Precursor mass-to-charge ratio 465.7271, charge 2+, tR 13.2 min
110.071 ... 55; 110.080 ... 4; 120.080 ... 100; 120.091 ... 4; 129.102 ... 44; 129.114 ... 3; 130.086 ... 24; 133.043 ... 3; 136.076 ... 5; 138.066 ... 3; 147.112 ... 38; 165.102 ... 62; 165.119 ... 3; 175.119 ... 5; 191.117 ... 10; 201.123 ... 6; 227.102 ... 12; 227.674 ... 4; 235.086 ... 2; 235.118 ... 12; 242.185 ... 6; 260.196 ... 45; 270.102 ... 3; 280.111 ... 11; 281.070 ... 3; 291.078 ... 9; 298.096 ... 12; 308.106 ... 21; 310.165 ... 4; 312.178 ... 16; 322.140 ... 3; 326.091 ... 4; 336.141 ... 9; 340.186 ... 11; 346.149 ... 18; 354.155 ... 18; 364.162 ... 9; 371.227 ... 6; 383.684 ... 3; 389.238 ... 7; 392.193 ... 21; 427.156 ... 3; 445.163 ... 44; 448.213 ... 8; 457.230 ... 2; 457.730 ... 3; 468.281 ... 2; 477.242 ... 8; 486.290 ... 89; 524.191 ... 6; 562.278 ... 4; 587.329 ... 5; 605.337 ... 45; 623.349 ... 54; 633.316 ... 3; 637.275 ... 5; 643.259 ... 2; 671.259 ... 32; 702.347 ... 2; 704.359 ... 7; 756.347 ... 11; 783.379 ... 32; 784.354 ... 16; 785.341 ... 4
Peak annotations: 110.07: imm H | 120.08: imm F | 129.10: y1-18 | 130.09: y1-17 | 133.04: imm C(cam) | 147.11: y1 | 227.10: internal PE | 235.12: internal HP | 242.19: y2-18 | 260.20: y2 | 270.10: internal C(+57.02)H-28 | 280.11: a2 | 298.10: internal C(+57.02)H | 308.11: b2 | 312.18: y5(2+) | 340.19: internal PEL | 346.15: internal HPE-18 | 364.16: internal HPE | 371.23: y3-18 | 383.68: y6-17(2+) | 389.24: y3 | 392.19: y6(2+) | 427.16: b3-18 | 445.16: b3 | 468.28: y4-18 | 477.24: internal HPEL | 486.29: y4 | 524.19: internal C(+57.02)HPE | 605.34: y5-18 | 623.35: y5 | 643.26: a5 | 671.26: b5 | 783.38: y6
Likeliest peptide: FC(+57.02)HPELK
Estimated probability: 99%
Other candidates: none found
Calculated mass: 929.4429 Da | Precursor error: -3.5 ppm | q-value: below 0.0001 | Observed mass: 929.440 Da | Residues whose order the peaks leave open: none

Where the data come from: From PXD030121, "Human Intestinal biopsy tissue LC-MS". The sample is from Homo sapiens. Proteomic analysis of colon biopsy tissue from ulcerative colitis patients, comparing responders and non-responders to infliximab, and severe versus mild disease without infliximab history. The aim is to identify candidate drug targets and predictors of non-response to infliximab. The digest was prepared with trypsin. Instrument: Orbitrap Exploris 480, HCD.